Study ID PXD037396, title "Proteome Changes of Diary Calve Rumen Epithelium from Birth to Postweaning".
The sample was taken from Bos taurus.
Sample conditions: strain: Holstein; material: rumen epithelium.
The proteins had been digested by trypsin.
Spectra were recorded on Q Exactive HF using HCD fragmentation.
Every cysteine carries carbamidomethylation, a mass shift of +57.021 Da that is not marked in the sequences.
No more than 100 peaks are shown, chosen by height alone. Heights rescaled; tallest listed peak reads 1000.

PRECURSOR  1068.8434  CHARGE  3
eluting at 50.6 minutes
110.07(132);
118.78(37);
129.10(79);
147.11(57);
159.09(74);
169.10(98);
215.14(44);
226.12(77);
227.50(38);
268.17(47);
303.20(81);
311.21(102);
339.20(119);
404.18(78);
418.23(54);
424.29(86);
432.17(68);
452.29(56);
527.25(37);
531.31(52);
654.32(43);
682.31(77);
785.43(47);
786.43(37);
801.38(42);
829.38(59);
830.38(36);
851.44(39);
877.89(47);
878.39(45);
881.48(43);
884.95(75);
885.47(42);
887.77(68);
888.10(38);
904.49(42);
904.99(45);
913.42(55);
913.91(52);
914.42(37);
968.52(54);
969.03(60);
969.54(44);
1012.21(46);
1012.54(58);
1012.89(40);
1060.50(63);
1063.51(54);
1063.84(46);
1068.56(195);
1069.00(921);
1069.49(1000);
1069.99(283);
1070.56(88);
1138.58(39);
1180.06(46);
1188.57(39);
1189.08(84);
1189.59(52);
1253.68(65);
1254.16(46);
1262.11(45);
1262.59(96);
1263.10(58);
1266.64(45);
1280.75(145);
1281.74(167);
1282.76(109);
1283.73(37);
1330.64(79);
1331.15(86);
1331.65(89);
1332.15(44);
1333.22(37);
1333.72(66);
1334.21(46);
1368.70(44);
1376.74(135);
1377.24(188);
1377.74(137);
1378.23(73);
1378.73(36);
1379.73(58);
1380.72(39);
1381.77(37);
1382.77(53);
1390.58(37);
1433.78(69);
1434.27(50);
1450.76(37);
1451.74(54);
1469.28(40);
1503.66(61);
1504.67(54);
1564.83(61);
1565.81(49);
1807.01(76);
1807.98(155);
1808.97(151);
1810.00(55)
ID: GMGWIHFSSEEELHNALQQENHVIDGVK
Assignment confidence: 99%
PTMs: none; Elemental formula: C140H210N40O45S; Calculated mass: 3203.5094 Da; Precursor error: -0.3 ppm; Intensity explained: 22%; Cleavages seen: 16 of 27; Protein match: SRA stem-loop-interacting RNA-binding protein, mitochondrial (SLIRP, Q32P59); Position in protein: 61-88; Precursor neutral mass: 3203.508 Da
Fragment matches: imm. H 110.07, y1-H2O 129.10, y1 147.11, imm. W 159.09, y3 303.20, a4 404.18, y4 418.23, b4 432.17, b5-H2O 527.25, y5 531.31, a6 654.32, b6 682.31, a7 801.38, b7 829.38, b7 iso1 830.38, y15 2+ 851.44, b15 2+ 877.89, b15 2+ iso1 878.39, y8 881.48, b16 2+ 913.42, y10 1138.58, y21-NH3 2+ 1180.06, y21 2+ 1188.57, y21 2+ iso1 1189.08, y22 2+ 1262.11, y11 1266.64, y23 2+ 1330.64, y12 1379.73, b12 1390.58, y13 1450.76, b13 1503.66, b13 iso1 1504.67, y14 1564.83